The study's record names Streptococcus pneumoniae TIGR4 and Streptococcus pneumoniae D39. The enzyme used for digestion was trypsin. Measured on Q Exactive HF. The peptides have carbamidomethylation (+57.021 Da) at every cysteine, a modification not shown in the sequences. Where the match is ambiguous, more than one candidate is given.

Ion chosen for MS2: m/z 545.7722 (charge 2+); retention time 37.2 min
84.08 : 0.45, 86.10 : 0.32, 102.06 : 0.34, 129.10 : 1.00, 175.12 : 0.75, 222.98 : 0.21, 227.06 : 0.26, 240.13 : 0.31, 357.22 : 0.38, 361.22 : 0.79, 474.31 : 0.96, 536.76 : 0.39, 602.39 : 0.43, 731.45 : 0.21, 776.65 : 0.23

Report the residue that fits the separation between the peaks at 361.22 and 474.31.
Delta = 113.09; match: leucine or isoleucine (L/I) (residue mass 113.08).

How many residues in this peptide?
Number of residues: 9.

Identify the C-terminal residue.
Arginine [R].

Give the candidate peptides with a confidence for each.
EDDEKISVR - firm

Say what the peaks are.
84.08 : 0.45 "immonium K-NH3", 86.10 : 0.32 "immonium L/I", 102.06 : 0.34 "a1", 129.10 : 1.00 "?", 175.12 : 0.75 "y1", 222.98 : 0.21 "?", 227.06 : 0.26 "b2-H2O", 240.13 : 0.31 "?", 357.22 : 0.38 "y6-H2O 2+", 361.22 : 0.79 "y3", 474.31 : 0.96 "y4", 536.76 : 0.39 "precursor-H2O 2+", 602.39 : 0.43 "y5", 731.45 : 0.21 "y6", 776.65 : 0.23 "?"

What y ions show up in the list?
y1, y3, y4, y5 and y6.

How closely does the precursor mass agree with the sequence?
Theoretical m/z 545.7724; mass error -0.3 ppm.

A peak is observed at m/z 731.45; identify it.
Identity of m/z 731.45: y6 - the last 6 residues (EKISVR), charge 1+.

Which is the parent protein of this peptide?
FeS assembly ATPase SufC (sufC, A0A0H2ZRV3, Streptococcus pneumoniae), residues 110 to 118.